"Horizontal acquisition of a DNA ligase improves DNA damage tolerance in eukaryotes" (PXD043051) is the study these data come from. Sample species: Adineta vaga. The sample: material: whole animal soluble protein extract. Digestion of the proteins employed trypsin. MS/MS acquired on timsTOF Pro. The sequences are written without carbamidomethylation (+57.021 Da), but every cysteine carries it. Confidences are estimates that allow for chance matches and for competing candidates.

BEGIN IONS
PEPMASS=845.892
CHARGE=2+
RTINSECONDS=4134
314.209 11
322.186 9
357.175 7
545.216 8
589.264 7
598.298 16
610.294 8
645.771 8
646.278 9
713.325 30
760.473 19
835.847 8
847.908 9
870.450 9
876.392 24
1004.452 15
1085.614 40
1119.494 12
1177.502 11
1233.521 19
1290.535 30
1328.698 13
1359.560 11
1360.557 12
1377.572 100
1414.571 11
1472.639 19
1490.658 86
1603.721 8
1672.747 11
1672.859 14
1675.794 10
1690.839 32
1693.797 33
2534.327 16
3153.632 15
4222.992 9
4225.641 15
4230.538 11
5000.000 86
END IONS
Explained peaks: {"y2 +FR": 322.186, "y4 +EF": 598.298, "y5 +D": 713.325, "y6 +Y": 876.392, "y7 +Q": 1004.452, "y8 +D": 1119.494, "y10 +GG": 1233.521, "y11 +G": 1290.535, "y11++": 645.771, "y13 +VT": 1490.658, "y14 +I": 1603.721, "y13-H2O": 1472.639, "internal IVT": 314.209, "y11++ isotope": 646.278}
Candidates, best first:
* SIVTGGGDQYDEFFR: confident, 99%
PTMs: none
Calculated monoisotopic mass: 1689.7635 Da
Cleavages seen: 10 of 14
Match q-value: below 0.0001
Precursor neutral mass: 1689.769 Da